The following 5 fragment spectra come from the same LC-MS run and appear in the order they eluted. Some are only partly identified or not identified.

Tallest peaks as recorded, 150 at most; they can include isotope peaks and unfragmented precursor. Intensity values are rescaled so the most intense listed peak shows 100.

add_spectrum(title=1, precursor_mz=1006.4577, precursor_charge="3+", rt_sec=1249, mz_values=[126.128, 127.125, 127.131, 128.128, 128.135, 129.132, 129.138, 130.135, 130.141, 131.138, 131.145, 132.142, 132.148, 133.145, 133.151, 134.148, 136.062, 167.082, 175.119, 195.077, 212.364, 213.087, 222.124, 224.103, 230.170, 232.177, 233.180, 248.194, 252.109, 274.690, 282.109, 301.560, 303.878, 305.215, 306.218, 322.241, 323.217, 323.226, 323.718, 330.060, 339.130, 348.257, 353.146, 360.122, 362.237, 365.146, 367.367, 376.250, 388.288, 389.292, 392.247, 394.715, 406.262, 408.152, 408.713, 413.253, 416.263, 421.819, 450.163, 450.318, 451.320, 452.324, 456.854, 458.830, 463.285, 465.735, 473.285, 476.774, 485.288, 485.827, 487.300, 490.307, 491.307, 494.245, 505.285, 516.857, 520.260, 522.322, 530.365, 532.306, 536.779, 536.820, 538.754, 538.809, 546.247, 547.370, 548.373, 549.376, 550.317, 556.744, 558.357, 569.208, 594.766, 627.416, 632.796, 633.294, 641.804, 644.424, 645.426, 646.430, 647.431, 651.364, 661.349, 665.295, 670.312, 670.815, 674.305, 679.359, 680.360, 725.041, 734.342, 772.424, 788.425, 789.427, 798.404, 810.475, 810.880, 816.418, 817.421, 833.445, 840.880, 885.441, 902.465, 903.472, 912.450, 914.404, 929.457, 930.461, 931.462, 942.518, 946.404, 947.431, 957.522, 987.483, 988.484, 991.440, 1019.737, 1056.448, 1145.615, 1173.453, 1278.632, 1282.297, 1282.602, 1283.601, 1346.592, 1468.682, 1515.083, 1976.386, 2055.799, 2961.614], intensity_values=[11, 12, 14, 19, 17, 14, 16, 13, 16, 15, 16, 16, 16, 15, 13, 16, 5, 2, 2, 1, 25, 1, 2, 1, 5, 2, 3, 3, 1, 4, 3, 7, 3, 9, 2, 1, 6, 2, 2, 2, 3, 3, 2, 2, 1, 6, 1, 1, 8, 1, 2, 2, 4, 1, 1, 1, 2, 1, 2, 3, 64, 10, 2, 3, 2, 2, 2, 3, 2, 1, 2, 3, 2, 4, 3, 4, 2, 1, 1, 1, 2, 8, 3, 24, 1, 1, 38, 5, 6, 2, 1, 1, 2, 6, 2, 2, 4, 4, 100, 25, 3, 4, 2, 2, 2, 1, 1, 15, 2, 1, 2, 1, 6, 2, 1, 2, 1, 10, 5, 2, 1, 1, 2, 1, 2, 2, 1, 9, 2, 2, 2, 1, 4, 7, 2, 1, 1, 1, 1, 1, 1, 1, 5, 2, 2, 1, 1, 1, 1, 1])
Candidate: [+304.2071]-TGSEHNGPM[+15.9949]DGQSGSETS[+79.9663]PDPPK[+304.2071] picked at isotope +1 (moderate); else [+304.2071]-TGSEHNGPM[+15.9949]DGQSGSET[+79.9663]SPDPPK[+304.2071] picked at isotope +1 (very weak)
Localization is not certain.
Protein: Heat shock 70 kDa protein 4L (Hspa4l, P48722)
Ion assignments (first sequence): tag reporter 126.128; tag reporter 127.125; tag reporter 127.131; tag reporter 128.128; tag reporter 128.135; tag reporter 129.132; tag reporter 129.138; tag reporter 130.135; tag reporter 130.141; tag reporter 131.138; tag reporter 131.145; tag reporter 132.142; tag reporter 132.148; tag reporter 133.145; tag reporter 133.151; tag reporter 134.148; internal PD 213.087; internal HN 252.109; y2²⁺ 274.690; cleaved tag 305.215; cleaved tag isotope 306.218; y3²⁺ 323.217; y3²⁺ isotope 323.718; internal PM[+15.9949]D 360.122; b1 406.262; b5²⁺ 408.713; y1 451.320; y1 isotope 452.324; b2 463.285; b6²⁺ 465.735; b7²⁺ 494.245; a3 522.322; y2-H2O 530.365; b3-H2O 532.306; y2 548.373; y2 isotope 549.376; b3 550.317; y3-H2O 627.416; y3 645.426; y3 isotope 646.430; y3 2nd isotope 647.431; a4 651.364; b4-H2O 661.349; b10-NH3²⁺ 665.295; b4 679.359; b4 isotope 680.360; y11-H2O²⁺ 734.342; a5 788.425; a5 isotope 789.427; b5-H2O 798.404; b5 816.418; b5 isotope 817.421; a6 902.465; a6 isotope 903.472; b6-H2O 912.450; b6 930.461; b6 isotope 931.462; b16²⁺ 946.404; b7 987.483; b7 isotope 988.484; b10-CH4SO 1282.602; b10-CH4SO isotope 1283.601; b10 1346.592

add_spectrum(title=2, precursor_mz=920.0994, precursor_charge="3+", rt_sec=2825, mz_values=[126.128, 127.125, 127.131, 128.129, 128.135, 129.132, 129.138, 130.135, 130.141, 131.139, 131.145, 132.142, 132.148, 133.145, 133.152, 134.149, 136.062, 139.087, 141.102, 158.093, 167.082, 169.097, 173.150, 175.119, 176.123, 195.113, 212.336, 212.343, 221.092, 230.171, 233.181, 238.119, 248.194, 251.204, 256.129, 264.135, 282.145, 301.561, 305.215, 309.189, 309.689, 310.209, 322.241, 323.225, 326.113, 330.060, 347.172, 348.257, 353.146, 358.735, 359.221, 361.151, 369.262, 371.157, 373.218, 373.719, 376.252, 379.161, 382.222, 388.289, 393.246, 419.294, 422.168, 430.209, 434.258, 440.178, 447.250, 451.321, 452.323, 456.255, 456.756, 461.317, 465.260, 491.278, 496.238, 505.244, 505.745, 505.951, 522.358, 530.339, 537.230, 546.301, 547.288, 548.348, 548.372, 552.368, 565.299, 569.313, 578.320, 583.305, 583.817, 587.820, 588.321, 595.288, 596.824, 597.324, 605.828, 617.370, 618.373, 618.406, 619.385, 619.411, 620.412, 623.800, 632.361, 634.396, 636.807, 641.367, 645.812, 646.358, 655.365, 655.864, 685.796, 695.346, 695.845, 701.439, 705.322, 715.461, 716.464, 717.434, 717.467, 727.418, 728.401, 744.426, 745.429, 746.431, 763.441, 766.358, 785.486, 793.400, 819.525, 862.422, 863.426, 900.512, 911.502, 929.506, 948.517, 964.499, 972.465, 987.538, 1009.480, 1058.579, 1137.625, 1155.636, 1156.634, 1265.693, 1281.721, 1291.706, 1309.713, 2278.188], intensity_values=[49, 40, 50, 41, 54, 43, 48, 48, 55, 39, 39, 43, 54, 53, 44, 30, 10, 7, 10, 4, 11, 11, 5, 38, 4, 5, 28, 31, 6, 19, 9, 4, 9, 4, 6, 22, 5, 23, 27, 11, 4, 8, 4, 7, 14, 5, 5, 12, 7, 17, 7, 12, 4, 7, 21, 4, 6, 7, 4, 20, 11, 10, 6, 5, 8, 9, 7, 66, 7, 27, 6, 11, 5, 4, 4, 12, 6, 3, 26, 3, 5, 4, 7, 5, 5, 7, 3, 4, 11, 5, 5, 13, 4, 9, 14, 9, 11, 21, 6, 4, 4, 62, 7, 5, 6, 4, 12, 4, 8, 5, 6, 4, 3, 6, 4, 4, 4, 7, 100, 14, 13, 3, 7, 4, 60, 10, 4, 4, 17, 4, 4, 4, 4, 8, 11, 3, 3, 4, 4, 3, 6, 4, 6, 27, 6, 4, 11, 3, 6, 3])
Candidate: [+304.2071]-RSS[+79.9663]QPS[+79.9663]PTTVPASDS[+79.9663]PPAK[+304.2071] (moderate)
Ion assignments: tag reporter 126.128; tag reporter 127.125; tag reporter 127.131; tag reporter 128.129; tag reporter 128.135; tag reporter 129.132; tag reporter 129.138; tag reporter 130.135; tag reporter 130.141; tag reporter 131.139; tag reporter 131.145; tag reporter 132.142; tag reporter 132.148; tag reporter 133.145; tag reporter 133.152; tag reporter 134.149; internal PA-CO 141.102; internal PA 169.097; internal PP 195.113; internal PAS-H2O 238.119; internal PAS 256.129; cleaved tag 305.215; b3-H3PO4²⁺ 309.189; b3-H3PO4²⁺ isotope 309.689; y3²⁺ 310.209; y4²⁺ 358.735; internal PASD 371.157; b4-H3PO4²⁺ 373.218; b4-H3PO4²⁺ isotope 373.719; y5-H3PO4²⁺ 393.246; y1 451.321; y1 isotope 452.323; b1 461.317; b6-H3PO4²⁺ 505.244; b6-H3PO4²⁺ isotope 505.745; y2 522.358; b2-H2O 530.339; b2 548.348; y9-H3PO4²⁺ 578.320; b3-H3PO4 617.370; b3-H3PO4 isotope 618.373; y3 619.411; y3 isotope 620.412; y4 716.464; y4 isotope 717.467; b4-H3PO4 745.429; b4-H3PO4 isotope 746.431; y5-H3PO4 785.486; y6-H3PO4 900.512; y7-H3PO4 987.538; b6-H3PO4 1009.480; y8-H3PO4 1058.579; y9-H3PO4 1155.636; y9-H3PO4 isotope 1156.634

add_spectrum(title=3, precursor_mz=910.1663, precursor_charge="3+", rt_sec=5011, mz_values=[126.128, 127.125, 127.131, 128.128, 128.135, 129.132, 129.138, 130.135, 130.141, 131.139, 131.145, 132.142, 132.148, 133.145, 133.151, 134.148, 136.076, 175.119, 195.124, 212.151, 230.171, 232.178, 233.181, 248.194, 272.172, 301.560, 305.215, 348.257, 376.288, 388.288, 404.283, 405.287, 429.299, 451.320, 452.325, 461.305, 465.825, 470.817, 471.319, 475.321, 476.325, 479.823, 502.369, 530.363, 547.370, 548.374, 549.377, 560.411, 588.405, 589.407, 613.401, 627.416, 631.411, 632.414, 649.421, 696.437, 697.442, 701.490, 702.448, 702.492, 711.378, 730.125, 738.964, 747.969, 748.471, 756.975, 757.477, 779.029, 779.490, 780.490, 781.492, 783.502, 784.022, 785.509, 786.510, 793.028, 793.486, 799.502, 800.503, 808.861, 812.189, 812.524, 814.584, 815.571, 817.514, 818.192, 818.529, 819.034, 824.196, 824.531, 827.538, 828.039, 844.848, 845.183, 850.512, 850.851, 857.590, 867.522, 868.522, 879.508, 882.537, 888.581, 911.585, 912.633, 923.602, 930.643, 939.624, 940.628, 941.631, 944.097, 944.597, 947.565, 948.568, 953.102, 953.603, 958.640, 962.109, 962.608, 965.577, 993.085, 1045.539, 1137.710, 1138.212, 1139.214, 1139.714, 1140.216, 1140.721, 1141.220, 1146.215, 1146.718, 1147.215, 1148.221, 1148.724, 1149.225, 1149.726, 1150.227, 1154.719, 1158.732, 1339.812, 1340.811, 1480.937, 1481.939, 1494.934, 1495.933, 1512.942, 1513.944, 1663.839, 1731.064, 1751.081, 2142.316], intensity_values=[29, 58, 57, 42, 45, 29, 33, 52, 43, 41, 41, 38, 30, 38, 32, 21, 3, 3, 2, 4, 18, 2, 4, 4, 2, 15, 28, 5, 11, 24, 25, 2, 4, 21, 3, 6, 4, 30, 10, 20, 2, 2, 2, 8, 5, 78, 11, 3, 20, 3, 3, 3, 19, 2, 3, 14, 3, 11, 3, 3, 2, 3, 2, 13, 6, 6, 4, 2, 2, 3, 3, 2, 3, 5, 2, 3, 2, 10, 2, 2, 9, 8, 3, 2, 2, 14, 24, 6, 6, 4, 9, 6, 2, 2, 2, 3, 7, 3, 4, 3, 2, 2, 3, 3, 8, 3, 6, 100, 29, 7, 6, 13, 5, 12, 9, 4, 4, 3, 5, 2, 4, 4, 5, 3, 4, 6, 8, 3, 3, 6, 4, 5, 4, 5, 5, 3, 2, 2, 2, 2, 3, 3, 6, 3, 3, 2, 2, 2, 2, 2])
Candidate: no reliable match

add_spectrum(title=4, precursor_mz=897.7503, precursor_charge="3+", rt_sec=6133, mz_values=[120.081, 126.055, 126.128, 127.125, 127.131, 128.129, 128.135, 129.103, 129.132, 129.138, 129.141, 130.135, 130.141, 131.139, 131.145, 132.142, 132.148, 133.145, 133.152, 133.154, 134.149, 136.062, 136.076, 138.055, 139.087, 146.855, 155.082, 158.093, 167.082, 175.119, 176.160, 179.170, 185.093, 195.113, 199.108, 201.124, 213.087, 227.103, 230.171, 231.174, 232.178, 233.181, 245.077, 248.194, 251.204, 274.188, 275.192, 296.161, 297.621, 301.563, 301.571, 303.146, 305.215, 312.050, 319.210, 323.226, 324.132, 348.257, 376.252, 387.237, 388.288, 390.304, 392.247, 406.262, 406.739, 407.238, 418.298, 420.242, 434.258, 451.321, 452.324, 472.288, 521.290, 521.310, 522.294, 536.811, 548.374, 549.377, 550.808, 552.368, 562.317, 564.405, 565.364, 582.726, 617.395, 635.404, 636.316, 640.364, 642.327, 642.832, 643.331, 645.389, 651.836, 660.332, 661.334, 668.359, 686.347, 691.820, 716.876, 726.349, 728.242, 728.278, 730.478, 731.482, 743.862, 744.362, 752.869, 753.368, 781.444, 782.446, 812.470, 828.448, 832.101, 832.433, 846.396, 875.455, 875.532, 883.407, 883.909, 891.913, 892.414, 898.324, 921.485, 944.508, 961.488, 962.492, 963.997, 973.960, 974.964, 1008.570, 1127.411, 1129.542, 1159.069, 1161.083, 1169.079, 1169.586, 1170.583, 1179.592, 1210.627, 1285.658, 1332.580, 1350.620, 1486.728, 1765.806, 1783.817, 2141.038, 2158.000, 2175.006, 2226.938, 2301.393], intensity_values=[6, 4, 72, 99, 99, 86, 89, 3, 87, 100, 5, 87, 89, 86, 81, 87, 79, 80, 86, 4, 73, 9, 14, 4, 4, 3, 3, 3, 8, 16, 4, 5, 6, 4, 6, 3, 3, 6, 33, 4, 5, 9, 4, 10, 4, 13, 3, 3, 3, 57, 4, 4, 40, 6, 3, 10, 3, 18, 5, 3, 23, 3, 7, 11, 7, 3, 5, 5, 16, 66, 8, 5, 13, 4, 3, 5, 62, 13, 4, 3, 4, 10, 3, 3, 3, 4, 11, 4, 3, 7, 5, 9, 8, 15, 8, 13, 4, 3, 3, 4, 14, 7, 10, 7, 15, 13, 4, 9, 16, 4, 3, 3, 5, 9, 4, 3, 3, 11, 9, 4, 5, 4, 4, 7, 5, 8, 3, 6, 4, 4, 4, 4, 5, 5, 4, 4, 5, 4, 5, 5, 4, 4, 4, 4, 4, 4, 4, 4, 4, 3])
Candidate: [+304.2071]-ESFLYRS[+79.9663]DSDYDLS[+79.9663]PK[+304.2071] picked at isotope +1 (moderate); else [+304.2071]-ESFLYRSDS[+79.9663]DYDLS[+79.9663]PK[+304.2071] picked at isotope +1 (very weak)
Localization is not certain.
Ion assignments (first sequence): Imm-F 120.081; tag reporter 126.128; tag reporter 127.125; tag reporter 127.131; tag reporter 128.129; tag reporter 128.135; tag reporter 129.132; tag reporter 129.138; tag reporter 129.141; tag reporter 130.135; tag reporter 130.141; tag reporter 131.139; tag reporter 131.145; tag reporter 132.142; tag reporter 132.148; tag reporter 133.145; tag reporter 133.152; tag reporter 133.154; tag reporter 134.149; Imm-Y 136.076; cleaved tag 305.215; a1 406.262; b1 434.258; y1 451.321; y1 isotope 452.324; b2 521.290; b2 isotope 522.294; y2 548.374; y2 isotope 549.377; b6²⁺ 550.808; y3-H3PO4 617.395; a3 640.364; b8-H3PO4²⁺ 642.832; b8-H3PO4²⁺ isotope 643.331; b3 668.359; b9-H3PO4²⁺ 686.347; b8²⁺ 691.820; y4-H3PO4 730.478; y4-H3PO4 isotope 731.482; b10-H3PO4²⁺ 743.862; b10-H3PO4²⁺ isotope 744.362; b4 781.444; b4 isotope 782.446; b5 944.508; y6-H3PO4 1008.570; y8-H3PO4 1210.627; b10-H3PO4 1486.728

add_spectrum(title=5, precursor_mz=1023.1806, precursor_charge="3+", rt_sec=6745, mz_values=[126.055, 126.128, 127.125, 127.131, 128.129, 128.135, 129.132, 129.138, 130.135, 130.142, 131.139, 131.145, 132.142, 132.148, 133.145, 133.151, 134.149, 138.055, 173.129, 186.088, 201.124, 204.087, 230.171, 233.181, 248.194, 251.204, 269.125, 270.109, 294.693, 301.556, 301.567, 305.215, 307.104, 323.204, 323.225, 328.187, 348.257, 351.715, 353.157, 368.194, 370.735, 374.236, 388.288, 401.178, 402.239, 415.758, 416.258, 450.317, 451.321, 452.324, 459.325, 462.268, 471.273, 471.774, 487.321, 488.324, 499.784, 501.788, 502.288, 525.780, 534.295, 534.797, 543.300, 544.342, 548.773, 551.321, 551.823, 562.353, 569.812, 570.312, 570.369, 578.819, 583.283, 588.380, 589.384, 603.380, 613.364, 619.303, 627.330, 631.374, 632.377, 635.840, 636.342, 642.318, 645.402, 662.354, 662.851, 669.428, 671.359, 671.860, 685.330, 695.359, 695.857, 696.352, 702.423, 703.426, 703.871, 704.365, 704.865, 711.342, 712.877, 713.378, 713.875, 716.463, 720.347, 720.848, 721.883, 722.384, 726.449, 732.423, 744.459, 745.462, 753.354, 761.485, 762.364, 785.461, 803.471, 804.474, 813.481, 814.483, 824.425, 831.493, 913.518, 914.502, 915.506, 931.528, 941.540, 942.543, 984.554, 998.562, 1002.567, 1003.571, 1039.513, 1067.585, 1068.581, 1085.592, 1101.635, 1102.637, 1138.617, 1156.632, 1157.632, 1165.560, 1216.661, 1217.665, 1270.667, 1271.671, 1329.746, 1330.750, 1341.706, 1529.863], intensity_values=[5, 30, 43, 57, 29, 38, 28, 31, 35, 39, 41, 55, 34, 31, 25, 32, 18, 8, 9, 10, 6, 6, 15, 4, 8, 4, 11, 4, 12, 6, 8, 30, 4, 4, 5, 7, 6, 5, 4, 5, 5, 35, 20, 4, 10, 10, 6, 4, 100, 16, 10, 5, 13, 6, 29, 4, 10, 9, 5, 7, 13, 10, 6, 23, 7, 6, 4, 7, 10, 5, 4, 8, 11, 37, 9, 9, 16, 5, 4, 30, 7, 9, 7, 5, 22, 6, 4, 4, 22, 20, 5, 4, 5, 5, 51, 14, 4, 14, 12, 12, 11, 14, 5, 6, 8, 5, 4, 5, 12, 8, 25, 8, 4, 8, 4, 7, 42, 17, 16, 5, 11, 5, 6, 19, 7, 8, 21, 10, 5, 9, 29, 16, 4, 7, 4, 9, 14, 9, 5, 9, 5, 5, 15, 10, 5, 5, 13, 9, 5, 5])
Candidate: [+304.2071]-S[+79.9663]LGSLS[+79.9663]QGSANATVLDVAQTGGHK[+304.2071] picked at isotope +1 (weak); else [+304.2071]-S[+79.9663]LGSLSQGS[+79.9663]ANATVLDVAQTGGHK[+304.2071] picked at isotope +1 (weak)
Localization is not certain.
Protein: Rap guanine nucleotide exchange factor 2 (Rapgef2, Q8CHG7)
Ion assignments (first sequence): tag reporter 126.128; tag reporter 127.125; tag reporter 127.131; tag reporter 128.129; tag reporter 128.135; tag reporter 129.132; tag reporter 129.138; tag reporter 130.135; tag reporter 130.142; tag reporter 131.139; tag reporter 131.145; tag reporter 132.142; tag reporter 132.148; tag reporter 133.145; tag reporter 133.151; tag reporter 134.149; internal SL-CO 173.129; internal QG 186.088; internal SL 201.124; y2²⁺ 294.693; cleaved tag 305.215; y3²⁺ 323.204; internal VLD 328.187; y4²⁺ 351.715; internal TGGH 353.157; y5²⁺ 402.239; y1 451.321; y1 isotope 452.324; b2-H3PO4 487.321; b2-H3PO4 isotope 488.324; y7²⁺ 501.788; y7²⁺ isotope 502.288; b3-H3PO4 544.342; y8²⁺ 551.321; y8²⁺ isotope 551.823; y2-H2O 570.369; y2 588.380; y2 isotope 589.384; b4-H3PO4 631.374; b4-H3PO4 isotope 632.377; b3 642.318; y3 645.402; y4 702.423; y4 isotope 703.426; b4-H2O 711.342; b5-H3PO4 744.459; b5-H3PO4 isotope 745.462; y5-H2O 785.461; y5 803.471; y5 isotope 804.474; b5-H2O 824.425; y6-H2O 913.518; y6-NH3 914.502; y6-NH3 isotope 915.506; y6 931.528; y7-H2O 984.554; y7 1002.567; y7 isotope 1003.571; b7-H3PO4 1039.513; y8 1101.635; y8 isotope 1102.637; y9 1216.661; y9 isotope 1217.665; y10 1329.746; y10 isotope 1330.750; y12 1529.863

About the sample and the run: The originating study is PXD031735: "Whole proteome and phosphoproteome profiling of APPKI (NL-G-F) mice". Taxonomy: Mus musculus. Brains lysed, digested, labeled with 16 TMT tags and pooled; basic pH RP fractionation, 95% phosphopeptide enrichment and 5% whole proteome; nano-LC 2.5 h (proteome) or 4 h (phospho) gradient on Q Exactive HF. Recorded for this sample: material: brain. Proteins were subjected to digestion with trypsin. Spectra were acquired by HCD fragmentation; the instrument was Q Exactive HF.